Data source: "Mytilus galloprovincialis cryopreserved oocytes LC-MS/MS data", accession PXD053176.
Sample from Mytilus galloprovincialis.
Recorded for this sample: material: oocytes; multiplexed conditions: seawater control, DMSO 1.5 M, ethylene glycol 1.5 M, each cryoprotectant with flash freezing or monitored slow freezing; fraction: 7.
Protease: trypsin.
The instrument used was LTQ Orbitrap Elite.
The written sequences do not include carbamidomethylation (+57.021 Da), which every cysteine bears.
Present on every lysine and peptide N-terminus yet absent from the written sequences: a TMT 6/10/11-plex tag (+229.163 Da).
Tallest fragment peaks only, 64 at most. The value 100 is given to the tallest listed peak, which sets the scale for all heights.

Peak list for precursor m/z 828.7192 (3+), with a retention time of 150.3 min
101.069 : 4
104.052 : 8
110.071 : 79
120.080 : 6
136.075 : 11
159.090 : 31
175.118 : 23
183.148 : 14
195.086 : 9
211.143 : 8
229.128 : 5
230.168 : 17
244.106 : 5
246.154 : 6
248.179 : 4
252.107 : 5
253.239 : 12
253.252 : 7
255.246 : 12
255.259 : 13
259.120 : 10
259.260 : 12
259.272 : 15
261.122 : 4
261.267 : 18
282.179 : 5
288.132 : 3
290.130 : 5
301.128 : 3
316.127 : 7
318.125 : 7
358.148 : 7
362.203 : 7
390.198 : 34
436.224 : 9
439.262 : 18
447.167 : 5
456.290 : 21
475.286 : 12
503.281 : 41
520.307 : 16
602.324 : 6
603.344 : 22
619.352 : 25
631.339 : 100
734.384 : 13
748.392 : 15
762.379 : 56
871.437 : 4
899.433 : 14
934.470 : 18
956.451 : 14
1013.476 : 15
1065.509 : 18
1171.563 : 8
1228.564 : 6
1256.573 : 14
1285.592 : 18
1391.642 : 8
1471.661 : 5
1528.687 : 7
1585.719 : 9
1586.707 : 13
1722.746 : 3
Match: CLQMHGGWGYMWEYPIAR (prob. 99%)
Chemical formula: C111[13C]4H163N28[15N]O27S3
Calculated mass: 2483.1540 Da
Precursor error: -7.3 ppm
Explained intensity: 82%
Protein's organism: Mytilus galloprovincialis
Residues the ladder does not order: P15-I16
Annotation: {"101.069": "imm(Q)", "104.052": "imm(M)", "110.071": "imm(H)", "136.075": "imm(Y)", "159.090": "imm(W)", "175.118": "y1", "183.148": "internal PI-28", "195.086": "internal HG", "211.143": "internal PI", "229.128": "y2-17", "230.168": "tag ion", "244.106": "internal GW", "246.154": "y2", "252.107": "internal HGG", "261.122": "internal YP", "282.179": "internal PIA", "288.132": "internal WE-28", "290.130": "internal MW-28", "301.128": "internal GGW", "316.127": "internal WE", "318.125": "internal MW", "358.148": "internal GGWG", "362.203": "a1", "390.198": "b1", "439.262": "y4-17", "447.167": "internal MWE", "456.290": "y4", "475.286": "a2", "503.281": "b2", "602.324": "y5-17", "603.344": "a3", "619.352": "y5", "631.339": "b3", "734.384": "a4", "748.392": "y6", "762.379": "b4", "871.437": "a5", "899.433": "b5", "934.470": "y7", "956.451": "b6", "1013.476": "b7", "1065.509": "y8", "1228.564": "y9", "1256.573": "b9", "1285.592": "y10", "1471.661": "y11", "1528.687": "y12", "1585.719": "y13"}